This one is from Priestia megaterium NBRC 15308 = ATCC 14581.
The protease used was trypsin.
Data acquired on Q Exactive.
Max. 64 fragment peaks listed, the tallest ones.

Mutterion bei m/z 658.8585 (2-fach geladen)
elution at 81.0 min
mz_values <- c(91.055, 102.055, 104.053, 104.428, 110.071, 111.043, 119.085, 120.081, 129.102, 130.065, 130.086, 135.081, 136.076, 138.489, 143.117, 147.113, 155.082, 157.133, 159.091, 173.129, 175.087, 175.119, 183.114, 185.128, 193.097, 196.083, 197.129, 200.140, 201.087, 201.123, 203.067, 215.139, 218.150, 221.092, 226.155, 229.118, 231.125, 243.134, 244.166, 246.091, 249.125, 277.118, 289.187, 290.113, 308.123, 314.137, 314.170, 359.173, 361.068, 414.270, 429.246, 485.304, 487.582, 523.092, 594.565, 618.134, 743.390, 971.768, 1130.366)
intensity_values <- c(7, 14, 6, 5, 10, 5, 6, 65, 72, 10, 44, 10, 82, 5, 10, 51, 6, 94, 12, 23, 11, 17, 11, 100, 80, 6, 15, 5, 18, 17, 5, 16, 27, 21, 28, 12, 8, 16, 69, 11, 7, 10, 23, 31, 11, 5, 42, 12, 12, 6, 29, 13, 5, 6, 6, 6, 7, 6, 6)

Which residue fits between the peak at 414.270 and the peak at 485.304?
The gap is 71.034, which matches alanine (A), residue mass 71.037.

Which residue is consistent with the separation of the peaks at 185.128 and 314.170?
Between the peaks lies a gap of 129.042, matching glutamate (E), for which the residue mass is 129.043.

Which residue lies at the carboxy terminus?
Lysine (K).

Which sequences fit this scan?
LAELFEEAGLPK 99%

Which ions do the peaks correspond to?
b2	185.128
a2	157.133
y1-H2O	129.102
y2	244.166
imm F	120.081
y1	147.113
y1-NH3	130.086
b3	314.170
y2-H2O	226.155
imm E	102.055
y5	485.304
y7	743.390
y4	414.270